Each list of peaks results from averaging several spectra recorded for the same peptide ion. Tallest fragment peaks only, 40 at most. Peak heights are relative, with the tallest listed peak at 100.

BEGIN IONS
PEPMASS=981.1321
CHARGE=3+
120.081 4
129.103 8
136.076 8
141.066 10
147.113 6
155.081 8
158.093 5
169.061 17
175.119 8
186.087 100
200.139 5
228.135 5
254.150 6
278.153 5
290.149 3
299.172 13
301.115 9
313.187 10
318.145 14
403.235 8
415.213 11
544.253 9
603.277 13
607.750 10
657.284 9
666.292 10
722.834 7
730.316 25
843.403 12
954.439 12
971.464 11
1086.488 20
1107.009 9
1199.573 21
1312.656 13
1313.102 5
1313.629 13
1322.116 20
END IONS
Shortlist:
  ANLPGYLGN(deam)C(cam)HSSGTVILDQLGEEHMK, 99%
PTMs: deamidation on N9 and carbamidomethylation on C10 | Monoisotopic mass: 2940.3746 Da | Share of listed intensity explained: 78% | Source protein: Phosphopentomutase (deoB, P0A6K6) | Position in protein: 136-162 | Taxon: Escherichia coli | Order not shown by the fragments: A1-N2, P4-L7, G8-V16, G22-E23
Marked peaks: 147.113 = y1; 278.153 = y2; 415.213 = y3; 544.253 = y4; 730.316 = y6; 843.403 = y7; 971.464 = y8; 1086.488 = y9; 1199.573 = y10; 1312.656 = y11; 1107.009 = y20(2+); 1322.116 = y24(2+); 186.087 = b2; 299.172 = b3; 129.103 = y1-H2O; 954.439 = y8-NH3; 1313.102 = y24-H2O(2+); 169.061 = b2-NH3; 158.093 = a2; 155.081 = internal PG; 200.139 = internal NL-CO; 228.135 = internal NL; 318.145 = internal PGY; 603.277 = internal PGYLGN(deam); 136.076 = imm(Y)

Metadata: The sample was sourced from Escherichia coli. The fragments were produced by HCD.